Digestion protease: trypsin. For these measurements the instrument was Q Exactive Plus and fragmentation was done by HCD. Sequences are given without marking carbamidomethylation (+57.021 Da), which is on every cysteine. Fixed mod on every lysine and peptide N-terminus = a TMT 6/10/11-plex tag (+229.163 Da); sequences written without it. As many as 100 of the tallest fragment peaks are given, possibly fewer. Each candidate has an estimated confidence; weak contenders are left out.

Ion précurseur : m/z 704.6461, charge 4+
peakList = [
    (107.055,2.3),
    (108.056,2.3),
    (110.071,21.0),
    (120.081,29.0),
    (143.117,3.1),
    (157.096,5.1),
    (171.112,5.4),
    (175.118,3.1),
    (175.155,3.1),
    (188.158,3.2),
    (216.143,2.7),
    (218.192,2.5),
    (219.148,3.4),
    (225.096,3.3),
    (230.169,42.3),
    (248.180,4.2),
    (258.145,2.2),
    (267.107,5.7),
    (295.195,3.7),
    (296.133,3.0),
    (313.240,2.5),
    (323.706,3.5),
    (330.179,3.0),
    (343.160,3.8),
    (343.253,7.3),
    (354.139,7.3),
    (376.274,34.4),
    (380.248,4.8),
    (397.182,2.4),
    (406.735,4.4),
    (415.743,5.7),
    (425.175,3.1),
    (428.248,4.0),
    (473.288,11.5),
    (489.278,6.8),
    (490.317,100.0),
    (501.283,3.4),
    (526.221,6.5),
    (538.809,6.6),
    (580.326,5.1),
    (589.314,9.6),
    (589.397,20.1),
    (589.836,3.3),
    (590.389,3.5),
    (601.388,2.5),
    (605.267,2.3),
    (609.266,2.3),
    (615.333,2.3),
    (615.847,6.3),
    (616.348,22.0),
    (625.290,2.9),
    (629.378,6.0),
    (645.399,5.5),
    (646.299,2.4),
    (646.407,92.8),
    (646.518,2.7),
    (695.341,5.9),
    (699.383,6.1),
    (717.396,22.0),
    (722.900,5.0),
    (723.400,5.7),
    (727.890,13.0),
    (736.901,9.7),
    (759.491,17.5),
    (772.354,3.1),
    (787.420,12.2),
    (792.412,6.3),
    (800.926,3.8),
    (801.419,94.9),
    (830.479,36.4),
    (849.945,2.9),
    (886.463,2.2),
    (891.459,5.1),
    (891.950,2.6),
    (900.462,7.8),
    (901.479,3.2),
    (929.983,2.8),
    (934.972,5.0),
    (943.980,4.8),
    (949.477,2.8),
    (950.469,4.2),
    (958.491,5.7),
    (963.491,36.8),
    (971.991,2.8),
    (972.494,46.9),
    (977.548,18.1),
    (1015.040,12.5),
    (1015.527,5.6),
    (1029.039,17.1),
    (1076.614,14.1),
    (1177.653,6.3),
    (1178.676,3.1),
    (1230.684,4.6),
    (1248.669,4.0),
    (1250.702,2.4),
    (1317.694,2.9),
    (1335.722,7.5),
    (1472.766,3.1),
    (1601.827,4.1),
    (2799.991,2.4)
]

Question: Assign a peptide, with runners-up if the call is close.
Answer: ISADTIFVTASHEPTSGIIGVNK - secure

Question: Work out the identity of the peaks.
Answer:
mz,ion
490.317,y2
801.419,b13 2+
646.407,y4
972.494,b17 2+
230.169,intact tag
963.491,b17-H2O 2+
830.479,b6
376.274,y1
120.081,F immonium
717.396,b5
616.348,b4
110.071,H immonium
977.548,b7
759.491,y5
1029.039,b18 2+
1076.614,b8
727.890,b12-H2O 2+
473.288,y2-NH3
736.901,b12 2+
900.462,b15 2+
1335.722,b11
343.253,b1
354.139,int SHE
1177.653,b9
792.412,b13-H2O 2+
699.383,b5-H2O
629.378,y4-NH3
267.107,int HE
171.112,int GI
891.459,b15-H2O 2+
157.096,int GV
934.972,b16-H2O 2+
380.248,y5 2+
943.980,b16 2+
1230.684,b10-H2O
1601.827,b13
343.160,int PTSG
295.195,y3 2+
323.706,y4 2+
225.096,int SH
425.175,int ASHE
143.117,int GI-CO
296.133,int ASH
849.945,b14 2+
397.182,int TASH
258.145,int SGI

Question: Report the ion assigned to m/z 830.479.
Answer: m/z 830.479 is b6: the first 6 residues (ISADTI), charge 1+.

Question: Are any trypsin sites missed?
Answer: None.

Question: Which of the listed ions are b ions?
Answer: b1, b4, b5, b6, b7, b8, b9, b11, b12, b13, b14, b15, b16, b17 and b18.